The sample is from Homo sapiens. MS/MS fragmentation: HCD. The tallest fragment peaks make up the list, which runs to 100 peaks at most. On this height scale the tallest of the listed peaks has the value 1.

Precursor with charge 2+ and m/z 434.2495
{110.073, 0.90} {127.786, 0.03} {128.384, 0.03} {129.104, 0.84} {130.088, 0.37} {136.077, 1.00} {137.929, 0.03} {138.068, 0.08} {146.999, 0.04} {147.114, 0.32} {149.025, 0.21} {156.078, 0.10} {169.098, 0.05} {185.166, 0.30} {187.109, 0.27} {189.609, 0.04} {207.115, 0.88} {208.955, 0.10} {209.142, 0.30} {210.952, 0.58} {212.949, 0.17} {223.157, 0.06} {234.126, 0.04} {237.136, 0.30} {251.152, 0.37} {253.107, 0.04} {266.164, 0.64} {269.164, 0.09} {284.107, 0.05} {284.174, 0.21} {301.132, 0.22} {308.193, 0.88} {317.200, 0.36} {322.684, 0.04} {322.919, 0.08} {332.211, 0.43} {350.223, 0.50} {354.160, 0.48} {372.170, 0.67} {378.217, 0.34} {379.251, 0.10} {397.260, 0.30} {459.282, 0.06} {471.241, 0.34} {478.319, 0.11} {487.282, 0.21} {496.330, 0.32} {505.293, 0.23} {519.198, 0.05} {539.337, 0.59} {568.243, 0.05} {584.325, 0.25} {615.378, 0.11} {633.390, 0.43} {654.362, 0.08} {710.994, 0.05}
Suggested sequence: AYHVLHK, confident
Modified residues: none
Calculated monoisotopic mass: 866.4763 Da
Share of listed intensity explained: 67%
Bond coverage: 5 of 6
Protein: Monoglyceride lipase (MGLL, Q99685)
Protein positions: 267-273
Measured neutral mass: 866.484 Da
Peaks accounted for: 110.073 -> imm(H); 129.104 -> y1-H2O+; 130.088 -> y1-NH3+; 136.077 -> imm(Y); 147.114 -> y1+; 207.115 -> a2+; 209.142 -> internal-HV-CO; 223.157 -> internal-LH-CO; 237.136 -> internal-HV; 251.152 -> internal-LH; 266.164 -> y2-H2O+; 284.174 -> y2+; 301.132 -> internal-YH; 317.200 -> y5++; 350.223 -> internal-HVL; 354.160 -> b3-H2O+; 372.170 -> b3+; 379.251 -> y3-H2O+; 397.260 -> y3+; 471.241 -> b4+; 478.319 -> y4-H2O+; 487.282 -> internal-HVLH; 496.330 -> y4+; 584.325 -> b5+; 633.390 -> y5+